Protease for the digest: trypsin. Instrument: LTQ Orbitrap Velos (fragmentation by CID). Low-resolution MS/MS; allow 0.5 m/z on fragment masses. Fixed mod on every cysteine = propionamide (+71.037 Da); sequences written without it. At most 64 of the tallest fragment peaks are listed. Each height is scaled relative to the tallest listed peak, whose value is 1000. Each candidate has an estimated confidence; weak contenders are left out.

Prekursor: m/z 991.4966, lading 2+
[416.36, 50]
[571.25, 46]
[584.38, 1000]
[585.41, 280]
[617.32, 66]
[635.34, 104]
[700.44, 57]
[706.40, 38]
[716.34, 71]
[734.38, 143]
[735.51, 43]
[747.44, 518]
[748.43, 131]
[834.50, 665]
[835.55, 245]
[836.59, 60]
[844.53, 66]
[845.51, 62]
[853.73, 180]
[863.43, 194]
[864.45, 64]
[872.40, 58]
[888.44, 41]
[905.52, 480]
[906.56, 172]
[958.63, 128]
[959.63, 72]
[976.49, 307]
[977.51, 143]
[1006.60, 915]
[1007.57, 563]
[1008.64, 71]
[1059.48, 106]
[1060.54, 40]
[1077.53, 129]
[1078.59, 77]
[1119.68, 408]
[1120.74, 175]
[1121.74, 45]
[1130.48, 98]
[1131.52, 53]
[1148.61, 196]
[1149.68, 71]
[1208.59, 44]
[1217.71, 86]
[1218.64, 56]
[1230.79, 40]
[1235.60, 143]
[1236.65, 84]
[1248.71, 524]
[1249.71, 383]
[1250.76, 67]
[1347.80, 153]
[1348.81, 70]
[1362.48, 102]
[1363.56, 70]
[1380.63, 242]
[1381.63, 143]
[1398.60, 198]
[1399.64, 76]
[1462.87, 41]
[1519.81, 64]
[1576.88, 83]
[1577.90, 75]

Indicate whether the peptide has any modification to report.
Nope.

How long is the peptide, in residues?
The peptide has 19 residues.

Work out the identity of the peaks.
y4 = 416.36, y6 +PA = 584.38, y7 +Y = 747.44, y8 +S = 834.50, y9 +A = 905.52, y10 +T = 1006.60, y11 +I = 1119.68, y12 +E = 1248.71, y13 +V = 1347.80, y14 +D = 1462.87, y15 +G = 1519.81, y16 +G = 1576.88, y17 2+ +E = 853.73, b6 = 635.34, b7 +V = 734.38, b8 +E = 863.43, b9 +I = 976.49, b10 +T = 1077.53, b11 +A = 1148.61, b12 +S = 1235.60, b13 +Y = 1398.60, y9-NH3 = 888.44, y12-H2O = 1230.79, y17-H2O 2+ = 844.53, b6-H2O = 617.32, b7-H2O = 716.34, b9-H2O = 958.63, b10-H2O = 1059.48, b11-H2O = 1130.48, b12-H2O = 1217.71, b13-H2O = 1380.63, a7 = 706.40, y6 isotope = 585.41, b7 isotope = 735.51, y7 isotope = 748.43, y8 isotope = 835.55, b8 isotope = 864.45, y9 isotope = 906.56, b9-H2O isotope = 959.63, b9 isotope = 977.51, y10 isotope = 1007.57, b10 isotope = 1078.59, y11 isotope = 1120.74, b11-H2O isotope = 1131.52, b11 isotope = 1149.68, b12 isotope = 1236.65, y12 isotope = 1249.71, y13 isotope = 1348.81, b13-H2O isotope = 1381.63, b13 isotope = 1399.64, y16 isotope = 1577.90

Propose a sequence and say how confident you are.
* YLEGGDVEITASYPAGAIR (0.99)

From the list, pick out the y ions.
y4, y6, y7, y8, y9, y10, y11, y12, y13, y14, y15, y16 and y17.

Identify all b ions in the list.
b6, b7, b8, b9, b10, b11, b12 and b13.

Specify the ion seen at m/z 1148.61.
m/z 1148.61: b11, the first 11 residues (YLEGGDVEITA), charge 1+.